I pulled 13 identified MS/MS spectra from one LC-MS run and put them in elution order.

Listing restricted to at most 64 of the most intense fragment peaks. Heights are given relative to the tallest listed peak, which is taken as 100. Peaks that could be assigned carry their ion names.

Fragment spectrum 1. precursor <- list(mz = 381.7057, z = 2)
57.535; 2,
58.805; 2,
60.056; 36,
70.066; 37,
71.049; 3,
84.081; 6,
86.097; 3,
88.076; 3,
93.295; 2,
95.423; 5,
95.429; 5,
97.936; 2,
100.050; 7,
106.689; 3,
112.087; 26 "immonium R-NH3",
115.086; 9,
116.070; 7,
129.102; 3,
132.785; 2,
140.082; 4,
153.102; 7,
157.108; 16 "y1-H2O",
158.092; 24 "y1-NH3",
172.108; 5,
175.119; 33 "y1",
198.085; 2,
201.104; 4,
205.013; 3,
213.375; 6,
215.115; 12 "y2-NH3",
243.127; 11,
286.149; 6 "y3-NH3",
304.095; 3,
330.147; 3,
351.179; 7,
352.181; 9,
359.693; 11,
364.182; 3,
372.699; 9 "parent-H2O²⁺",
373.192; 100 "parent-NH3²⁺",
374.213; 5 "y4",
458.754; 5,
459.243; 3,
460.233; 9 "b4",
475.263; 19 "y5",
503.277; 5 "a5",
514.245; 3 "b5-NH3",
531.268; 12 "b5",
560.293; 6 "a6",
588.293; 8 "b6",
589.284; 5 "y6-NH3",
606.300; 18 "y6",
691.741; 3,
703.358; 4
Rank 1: RMTAAGR
Match confidence: almost certain

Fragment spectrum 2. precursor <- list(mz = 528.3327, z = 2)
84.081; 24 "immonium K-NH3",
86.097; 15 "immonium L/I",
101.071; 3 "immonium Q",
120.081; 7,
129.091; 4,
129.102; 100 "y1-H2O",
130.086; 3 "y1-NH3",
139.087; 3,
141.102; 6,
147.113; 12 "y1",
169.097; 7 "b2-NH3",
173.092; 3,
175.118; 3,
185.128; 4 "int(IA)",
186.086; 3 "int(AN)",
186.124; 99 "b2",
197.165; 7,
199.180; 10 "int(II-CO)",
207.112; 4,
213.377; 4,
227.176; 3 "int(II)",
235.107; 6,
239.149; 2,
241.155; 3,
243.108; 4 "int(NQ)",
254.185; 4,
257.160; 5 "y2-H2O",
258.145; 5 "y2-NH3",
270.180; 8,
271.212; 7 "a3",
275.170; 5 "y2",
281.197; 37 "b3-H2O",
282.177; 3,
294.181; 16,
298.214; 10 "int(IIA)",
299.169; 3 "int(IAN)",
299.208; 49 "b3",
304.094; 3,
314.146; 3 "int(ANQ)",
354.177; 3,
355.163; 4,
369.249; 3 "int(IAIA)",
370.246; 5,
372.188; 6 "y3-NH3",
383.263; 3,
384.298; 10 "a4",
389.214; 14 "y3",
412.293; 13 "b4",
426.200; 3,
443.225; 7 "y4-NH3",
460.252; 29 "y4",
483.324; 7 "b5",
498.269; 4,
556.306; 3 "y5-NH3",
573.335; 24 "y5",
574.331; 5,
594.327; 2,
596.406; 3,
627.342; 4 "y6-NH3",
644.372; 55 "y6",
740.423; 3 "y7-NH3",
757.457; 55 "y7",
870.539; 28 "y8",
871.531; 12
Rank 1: GKIIAIANQK
Match confidence: almost certain

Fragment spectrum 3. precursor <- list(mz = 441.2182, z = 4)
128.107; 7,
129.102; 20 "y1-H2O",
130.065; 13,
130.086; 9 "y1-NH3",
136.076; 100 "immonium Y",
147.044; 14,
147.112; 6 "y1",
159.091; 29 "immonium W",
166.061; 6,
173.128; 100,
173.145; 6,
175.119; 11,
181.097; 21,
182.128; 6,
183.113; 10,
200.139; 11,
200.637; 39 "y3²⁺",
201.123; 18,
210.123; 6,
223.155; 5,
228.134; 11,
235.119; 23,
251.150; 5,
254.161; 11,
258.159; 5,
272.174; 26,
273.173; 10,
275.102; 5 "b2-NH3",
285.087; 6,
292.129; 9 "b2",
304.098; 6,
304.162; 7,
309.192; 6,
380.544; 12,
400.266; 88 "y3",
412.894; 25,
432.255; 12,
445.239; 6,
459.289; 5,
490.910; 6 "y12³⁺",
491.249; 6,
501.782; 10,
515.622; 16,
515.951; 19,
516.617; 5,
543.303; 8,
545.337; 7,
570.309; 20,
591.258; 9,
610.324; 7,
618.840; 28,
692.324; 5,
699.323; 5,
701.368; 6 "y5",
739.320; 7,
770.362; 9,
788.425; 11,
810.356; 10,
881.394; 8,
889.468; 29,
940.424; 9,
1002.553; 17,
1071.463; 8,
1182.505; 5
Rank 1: YQMNRPEAAWDPRK
Match confidence: highly likely
Probable second peptide in the scan: TVQVVPHITNEIKER/4 at m/z 441.50, with y1 175.119, b2 201.123, y2 304.162, y3 432.255, y4 545.337, y6 788.425, y7 889.468, y8 1002.553

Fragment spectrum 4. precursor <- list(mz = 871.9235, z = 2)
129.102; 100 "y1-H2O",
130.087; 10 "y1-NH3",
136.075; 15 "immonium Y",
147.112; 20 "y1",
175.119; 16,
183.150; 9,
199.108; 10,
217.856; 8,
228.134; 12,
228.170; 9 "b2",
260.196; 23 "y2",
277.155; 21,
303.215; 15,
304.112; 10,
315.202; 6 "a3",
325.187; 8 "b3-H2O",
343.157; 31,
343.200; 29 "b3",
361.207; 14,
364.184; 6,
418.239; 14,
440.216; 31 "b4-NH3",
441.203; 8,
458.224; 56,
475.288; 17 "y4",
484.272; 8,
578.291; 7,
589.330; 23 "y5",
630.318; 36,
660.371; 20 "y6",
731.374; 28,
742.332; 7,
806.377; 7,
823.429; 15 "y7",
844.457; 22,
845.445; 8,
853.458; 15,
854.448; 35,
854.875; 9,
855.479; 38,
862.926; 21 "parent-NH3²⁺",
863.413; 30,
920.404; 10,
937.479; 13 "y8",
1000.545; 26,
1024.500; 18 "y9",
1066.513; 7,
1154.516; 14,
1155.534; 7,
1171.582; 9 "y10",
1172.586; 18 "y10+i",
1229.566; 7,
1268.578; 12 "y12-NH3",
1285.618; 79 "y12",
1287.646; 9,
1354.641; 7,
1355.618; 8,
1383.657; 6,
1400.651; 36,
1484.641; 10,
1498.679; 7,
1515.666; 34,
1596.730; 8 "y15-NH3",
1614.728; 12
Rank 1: KVDNGGFSNYANSQLK picked at isotope +1
Match confidence: highly likely

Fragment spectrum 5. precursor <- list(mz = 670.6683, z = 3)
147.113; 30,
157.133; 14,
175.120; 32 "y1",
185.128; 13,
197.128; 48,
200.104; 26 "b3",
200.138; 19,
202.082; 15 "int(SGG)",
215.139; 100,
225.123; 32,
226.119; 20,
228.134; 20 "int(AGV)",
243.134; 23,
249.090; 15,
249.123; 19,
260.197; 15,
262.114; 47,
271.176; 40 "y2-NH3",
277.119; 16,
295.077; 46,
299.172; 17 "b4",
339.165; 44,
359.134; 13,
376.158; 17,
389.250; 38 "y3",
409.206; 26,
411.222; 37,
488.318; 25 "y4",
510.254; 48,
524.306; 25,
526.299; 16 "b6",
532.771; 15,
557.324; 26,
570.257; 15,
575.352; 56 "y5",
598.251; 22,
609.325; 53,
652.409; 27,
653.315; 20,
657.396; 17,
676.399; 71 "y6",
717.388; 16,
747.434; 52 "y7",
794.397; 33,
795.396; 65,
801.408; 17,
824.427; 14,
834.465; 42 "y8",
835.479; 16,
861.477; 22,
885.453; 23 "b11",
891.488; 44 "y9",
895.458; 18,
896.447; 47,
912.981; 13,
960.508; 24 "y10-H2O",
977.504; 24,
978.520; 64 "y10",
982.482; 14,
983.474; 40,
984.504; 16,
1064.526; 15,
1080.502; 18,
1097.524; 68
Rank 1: AAGVNITSGGGM[Oxidation]SGSATSVTIR
Match confidence: almost certain

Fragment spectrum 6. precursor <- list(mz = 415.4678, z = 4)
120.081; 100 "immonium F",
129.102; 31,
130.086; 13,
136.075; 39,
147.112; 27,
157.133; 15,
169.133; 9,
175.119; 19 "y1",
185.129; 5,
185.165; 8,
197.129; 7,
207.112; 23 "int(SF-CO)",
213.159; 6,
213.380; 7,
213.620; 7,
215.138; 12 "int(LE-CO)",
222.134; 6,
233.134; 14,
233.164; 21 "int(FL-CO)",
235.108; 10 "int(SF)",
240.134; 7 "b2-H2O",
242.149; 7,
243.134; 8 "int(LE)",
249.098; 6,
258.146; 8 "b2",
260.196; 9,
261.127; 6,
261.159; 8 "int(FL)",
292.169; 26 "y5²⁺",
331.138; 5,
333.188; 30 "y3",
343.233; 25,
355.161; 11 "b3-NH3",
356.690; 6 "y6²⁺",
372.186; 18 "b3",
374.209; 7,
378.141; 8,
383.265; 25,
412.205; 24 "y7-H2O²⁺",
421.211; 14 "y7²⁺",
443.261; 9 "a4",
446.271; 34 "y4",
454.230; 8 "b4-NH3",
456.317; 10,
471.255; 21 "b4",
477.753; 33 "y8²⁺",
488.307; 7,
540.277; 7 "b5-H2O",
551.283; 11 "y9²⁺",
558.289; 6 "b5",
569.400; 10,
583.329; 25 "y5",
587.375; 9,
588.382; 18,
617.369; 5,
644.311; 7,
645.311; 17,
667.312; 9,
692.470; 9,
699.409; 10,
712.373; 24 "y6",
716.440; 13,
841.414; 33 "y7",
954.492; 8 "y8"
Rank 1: KENVSFLEEHLSAR
Match confidence: almost certain

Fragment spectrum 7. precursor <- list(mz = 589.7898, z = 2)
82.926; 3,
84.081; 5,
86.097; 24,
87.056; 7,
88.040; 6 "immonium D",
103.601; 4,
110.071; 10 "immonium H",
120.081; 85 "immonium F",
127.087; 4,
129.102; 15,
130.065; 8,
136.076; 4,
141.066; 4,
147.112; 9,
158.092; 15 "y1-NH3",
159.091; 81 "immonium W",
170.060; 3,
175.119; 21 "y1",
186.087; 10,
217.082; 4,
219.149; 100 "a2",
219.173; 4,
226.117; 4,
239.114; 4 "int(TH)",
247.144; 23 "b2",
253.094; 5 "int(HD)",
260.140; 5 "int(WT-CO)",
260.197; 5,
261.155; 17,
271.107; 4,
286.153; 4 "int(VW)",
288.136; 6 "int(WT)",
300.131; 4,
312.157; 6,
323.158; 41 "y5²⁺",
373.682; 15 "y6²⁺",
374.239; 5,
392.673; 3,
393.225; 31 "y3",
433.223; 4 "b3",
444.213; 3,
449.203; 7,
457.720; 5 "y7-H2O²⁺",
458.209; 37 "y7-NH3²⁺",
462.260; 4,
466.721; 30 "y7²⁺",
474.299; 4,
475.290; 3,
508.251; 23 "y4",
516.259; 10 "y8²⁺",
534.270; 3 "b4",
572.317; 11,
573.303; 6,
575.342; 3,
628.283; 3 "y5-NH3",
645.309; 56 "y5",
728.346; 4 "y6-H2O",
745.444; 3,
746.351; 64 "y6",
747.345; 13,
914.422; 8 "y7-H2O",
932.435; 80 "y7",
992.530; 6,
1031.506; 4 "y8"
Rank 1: FVWTHDAFR
Match confidence: almost certain

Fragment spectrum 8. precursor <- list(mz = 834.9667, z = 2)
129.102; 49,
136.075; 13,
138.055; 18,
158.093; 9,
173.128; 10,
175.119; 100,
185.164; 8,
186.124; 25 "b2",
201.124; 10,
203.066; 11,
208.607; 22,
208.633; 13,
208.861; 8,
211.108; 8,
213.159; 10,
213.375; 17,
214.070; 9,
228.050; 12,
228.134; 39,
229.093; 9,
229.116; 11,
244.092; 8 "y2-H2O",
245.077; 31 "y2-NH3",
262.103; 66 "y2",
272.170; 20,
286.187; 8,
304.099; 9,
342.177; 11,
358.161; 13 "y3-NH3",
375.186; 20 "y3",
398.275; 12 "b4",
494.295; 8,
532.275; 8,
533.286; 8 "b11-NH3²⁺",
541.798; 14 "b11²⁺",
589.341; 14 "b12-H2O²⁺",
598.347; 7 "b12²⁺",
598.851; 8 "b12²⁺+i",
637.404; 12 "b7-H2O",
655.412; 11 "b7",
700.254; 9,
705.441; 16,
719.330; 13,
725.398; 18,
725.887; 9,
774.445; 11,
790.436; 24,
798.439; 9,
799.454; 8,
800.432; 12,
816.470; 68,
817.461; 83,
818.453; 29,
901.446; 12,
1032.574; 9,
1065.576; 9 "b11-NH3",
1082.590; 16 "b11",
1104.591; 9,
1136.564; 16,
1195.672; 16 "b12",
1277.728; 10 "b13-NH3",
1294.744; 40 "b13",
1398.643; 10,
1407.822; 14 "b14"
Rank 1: GKVIGTVANNQLVINE
Match confidence: highly likely

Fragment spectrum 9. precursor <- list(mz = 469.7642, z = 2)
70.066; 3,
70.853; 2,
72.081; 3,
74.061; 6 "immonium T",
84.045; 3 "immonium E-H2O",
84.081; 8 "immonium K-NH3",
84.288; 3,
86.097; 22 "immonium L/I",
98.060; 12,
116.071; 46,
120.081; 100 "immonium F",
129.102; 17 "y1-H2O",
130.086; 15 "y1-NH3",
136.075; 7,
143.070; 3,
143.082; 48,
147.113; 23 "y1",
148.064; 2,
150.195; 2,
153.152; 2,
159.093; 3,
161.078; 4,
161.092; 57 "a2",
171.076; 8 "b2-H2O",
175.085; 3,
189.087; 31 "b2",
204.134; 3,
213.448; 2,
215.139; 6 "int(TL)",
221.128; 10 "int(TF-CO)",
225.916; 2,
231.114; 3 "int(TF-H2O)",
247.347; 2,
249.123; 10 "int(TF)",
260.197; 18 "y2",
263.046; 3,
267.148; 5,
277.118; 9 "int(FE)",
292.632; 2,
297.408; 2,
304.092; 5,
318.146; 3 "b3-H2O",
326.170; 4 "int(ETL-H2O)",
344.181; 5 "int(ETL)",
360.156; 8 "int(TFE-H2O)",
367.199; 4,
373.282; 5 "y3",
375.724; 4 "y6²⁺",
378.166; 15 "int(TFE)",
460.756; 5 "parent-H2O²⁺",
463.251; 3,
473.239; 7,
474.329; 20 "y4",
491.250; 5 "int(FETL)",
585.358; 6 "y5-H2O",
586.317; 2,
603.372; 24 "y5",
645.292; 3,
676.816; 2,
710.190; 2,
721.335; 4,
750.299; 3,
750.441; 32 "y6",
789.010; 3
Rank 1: STFETLLK
Match confidence: almost certain

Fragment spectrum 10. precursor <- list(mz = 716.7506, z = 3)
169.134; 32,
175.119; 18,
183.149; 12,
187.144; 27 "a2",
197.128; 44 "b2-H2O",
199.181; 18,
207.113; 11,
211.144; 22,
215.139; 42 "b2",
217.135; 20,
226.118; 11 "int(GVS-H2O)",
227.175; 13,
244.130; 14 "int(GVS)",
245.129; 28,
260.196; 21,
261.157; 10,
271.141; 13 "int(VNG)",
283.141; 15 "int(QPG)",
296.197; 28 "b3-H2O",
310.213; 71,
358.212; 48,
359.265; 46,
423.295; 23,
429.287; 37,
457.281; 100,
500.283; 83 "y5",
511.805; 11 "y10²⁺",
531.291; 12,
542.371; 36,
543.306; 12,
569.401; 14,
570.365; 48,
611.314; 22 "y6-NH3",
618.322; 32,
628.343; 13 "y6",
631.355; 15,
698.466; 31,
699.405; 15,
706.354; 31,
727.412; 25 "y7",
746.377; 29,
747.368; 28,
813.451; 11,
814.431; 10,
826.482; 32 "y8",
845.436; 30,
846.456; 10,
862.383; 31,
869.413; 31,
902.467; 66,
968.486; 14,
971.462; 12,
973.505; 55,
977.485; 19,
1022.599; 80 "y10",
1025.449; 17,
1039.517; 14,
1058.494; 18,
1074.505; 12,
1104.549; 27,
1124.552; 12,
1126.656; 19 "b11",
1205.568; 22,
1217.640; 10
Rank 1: LTVNGVSLDKVPVVVQPGQAK
Match confidence: highly likely

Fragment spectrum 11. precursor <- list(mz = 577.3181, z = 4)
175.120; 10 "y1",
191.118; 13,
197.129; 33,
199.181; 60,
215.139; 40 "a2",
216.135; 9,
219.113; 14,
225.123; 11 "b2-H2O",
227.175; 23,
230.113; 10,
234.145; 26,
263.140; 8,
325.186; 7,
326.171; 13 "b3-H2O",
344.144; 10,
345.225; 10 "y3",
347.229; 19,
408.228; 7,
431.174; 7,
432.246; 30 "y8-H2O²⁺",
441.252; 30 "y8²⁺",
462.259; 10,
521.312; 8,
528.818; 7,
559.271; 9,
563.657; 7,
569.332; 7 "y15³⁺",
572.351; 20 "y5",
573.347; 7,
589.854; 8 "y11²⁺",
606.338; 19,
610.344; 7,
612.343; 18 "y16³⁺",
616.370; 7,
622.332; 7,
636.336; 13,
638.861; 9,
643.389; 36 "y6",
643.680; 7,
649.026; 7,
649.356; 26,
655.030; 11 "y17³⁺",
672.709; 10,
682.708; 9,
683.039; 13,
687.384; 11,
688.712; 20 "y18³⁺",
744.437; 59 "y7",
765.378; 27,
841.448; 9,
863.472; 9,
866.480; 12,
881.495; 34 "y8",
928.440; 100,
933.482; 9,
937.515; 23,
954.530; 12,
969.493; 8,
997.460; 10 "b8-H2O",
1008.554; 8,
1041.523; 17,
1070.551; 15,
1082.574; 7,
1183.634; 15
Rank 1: ELTQEEREIALIHTANILGR
Match confidence: almost certain

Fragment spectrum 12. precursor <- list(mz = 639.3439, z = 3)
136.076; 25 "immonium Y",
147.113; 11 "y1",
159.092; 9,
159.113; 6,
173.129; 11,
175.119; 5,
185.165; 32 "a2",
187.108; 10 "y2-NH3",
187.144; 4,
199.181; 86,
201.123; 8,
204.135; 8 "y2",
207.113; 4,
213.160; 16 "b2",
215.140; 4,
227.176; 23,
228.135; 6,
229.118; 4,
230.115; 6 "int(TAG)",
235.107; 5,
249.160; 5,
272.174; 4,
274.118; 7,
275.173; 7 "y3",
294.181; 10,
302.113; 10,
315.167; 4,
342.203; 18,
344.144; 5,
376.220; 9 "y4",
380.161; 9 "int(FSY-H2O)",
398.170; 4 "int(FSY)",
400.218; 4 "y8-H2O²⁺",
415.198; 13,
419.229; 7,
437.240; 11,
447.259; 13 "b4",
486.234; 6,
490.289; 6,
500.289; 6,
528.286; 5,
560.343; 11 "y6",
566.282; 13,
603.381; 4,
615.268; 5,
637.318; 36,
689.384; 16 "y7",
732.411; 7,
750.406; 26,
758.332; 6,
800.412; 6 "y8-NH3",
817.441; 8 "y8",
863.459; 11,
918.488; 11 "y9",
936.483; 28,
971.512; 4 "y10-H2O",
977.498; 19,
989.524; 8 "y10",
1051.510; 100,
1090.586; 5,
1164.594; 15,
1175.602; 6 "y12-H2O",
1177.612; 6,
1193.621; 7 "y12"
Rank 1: LVFSYIGFATQEIATAGK
Match confidence: almost certain

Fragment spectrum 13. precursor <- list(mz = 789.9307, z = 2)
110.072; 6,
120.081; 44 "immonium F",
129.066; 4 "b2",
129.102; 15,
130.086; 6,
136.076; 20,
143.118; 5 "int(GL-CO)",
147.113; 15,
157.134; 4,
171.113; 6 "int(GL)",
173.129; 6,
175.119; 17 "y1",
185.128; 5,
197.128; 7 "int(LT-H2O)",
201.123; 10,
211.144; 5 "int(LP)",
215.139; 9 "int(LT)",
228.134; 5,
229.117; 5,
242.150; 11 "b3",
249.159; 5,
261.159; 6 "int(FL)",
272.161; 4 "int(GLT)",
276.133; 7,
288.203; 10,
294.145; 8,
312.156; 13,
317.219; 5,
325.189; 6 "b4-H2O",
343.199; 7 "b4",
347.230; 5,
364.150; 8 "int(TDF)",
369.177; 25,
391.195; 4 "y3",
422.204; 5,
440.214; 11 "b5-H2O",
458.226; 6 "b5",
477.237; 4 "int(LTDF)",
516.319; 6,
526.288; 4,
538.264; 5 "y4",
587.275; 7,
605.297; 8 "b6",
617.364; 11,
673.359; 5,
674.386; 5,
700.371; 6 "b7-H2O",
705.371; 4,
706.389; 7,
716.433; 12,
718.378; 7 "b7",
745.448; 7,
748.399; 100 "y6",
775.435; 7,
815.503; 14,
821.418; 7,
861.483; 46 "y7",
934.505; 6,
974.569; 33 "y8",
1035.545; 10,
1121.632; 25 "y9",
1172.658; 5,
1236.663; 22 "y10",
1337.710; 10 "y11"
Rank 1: AGLTDFLLPLFSER
Match confidence: almost certain

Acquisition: The biological source of the sample is Maribacter sp. MAR_2009_72. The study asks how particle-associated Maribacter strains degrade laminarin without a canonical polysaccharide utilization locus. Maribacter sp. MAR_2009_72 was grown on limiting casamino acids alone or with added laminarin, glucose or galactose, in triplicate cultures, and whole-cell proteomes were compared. Sample details: strain: MAR_2009_72 (DSM 29384); material: cells; medium: HaHa_100V with 0.3 g/L casamino acids; treatment: galactose; dose: 2 g/L; time: harvest at OD600 0.25. Enzyme: trypsin. The measurements used Q Exactive HF as the mass spectrometer and HCD for fragmentation.